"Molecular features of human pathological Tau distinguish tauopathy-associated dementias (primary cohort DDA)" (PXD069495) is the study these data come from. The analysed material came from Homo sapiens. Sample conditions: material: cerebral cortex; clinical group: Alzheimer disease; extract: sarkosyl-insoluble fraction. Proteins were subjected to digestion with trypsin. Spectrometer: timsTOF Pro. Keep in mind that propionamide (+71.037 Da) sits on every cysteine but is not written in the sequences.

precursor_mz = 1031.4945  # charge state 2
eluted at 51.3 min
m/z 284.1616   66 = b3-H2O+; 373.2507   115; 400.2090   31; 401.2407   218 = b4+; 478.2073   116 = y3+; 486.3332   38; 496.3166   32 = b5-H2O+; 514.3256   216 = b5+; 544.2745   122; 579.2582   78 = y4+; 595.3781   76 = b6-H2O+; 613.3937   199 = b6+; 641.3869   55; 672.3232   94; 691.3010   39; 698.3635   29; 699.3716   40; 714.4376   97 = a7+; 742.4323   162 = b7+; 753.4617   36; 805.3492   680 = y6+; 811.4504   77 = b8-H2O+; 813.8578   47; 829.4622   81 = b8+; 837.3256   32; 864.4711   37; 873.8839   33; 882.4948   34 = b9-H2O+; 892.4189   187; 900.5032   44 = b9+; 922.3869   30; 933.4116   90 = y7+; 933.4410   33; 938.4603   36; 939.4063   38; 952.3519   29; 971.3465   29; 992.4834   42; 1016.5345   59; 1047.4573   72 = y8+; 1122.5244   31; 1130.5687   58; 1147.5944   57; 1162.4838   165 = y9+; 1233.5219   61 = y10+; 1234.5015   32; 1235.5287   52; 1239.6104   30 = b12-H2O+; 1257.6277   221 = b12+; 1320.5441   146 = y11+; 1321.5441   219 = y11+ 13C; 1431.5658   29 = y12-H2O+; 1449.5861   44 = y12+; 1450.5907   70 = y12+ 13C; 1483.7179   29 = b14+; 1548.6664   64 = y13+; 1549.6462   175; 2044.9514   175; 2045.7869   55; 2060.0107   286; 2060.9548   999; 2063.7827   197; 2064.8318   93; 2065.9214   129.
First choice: TSLVIVESADNQPETCER
Est. probability: 0.99
Elemental formula: C84H140N24O34S; Calculated monoisotopic mass: 2060.9684 Da; Precursor mass error: +2.9 ppm; Bonds covered: 11 of 17; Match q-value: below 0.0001; Organism: Homo sapiens; Neutral mass: 2060.974 Da; Order not fixed by the main ion series: T1-V4, P13-E14, C16-R18